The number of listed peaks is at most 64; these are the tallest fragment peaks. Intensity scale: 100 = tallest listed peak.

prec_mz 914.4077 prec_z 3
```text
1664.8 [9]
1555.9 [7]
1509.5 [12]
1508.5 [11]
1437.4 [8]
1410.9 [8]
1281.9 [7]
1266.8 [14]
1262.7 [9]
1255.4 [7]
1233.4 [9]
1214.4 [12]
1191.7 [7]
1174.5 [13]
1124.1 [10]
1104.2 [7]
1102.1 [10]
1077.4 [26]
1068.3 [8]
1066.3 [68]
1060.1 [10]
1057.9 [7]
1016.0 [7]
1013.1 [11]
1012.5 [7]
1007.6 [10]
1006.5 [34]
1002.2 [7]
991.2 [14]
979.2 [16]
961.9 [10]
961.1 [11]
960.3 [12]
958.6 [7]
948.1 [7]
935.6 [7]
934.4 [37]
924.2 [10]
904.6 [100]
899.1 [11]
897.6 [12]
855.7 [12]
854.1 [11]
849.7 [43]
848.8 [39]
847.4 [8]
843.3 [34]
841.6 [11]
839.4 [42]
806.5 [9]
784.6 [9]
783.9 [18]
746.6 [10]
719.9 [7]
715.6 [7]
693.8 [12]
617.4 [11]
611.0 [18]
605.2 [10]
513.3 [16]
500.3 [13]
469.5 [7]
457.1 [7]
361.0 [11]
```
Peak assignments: 500.3 (y(5)), 513.3 (b(6)-H3PO4), 611.0 (b(6)), 617.4 (y(12)^2 or b(12)^2), 839.4 (y(8)), 904.6 (y(18)^2), 934.4 (b(9)), 935.6 (b(9)+i), 961.1 (y(19)^2), 991.2 (b(10) or b(20)-H2O^2), 1006.5 (y(9)), 1007.6 (y(9)+i), 1066.3 (y(21)^2), 1077.4 (y(10)), 1233.4 (b(12) or y(12)), 1437.4 (b(14)), 1508.5 (b(15) or y(15)), 1664.8 (b(17))
What it could be:
* AAS(ph)DADPLLGLEM(ox)GAGVAS(ph)PLEQAGPK (90%)
Mass error: -2.0 ppm; Explained intensity: 45%; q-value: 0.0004; Neutral mass: 2740.201 Da

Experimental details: The study asks which phosphorylation events depend on the kinase TAR1 in Chlamydomonas reinhardtii under photoautotrophic nitrogen-deficient conditions with air containing 5% CO2. Wild type, the tar1-1 mutant and a third line (C1, probably a complemented line) were sampled at 0, 0.5 and 6 h, with four replicates each, for phosphoproteomics. Proteins were proteolysed with trypsin. Acquisition was done on LTQ Orbitrap. Fragment m/z values are accurate only to about 0.5.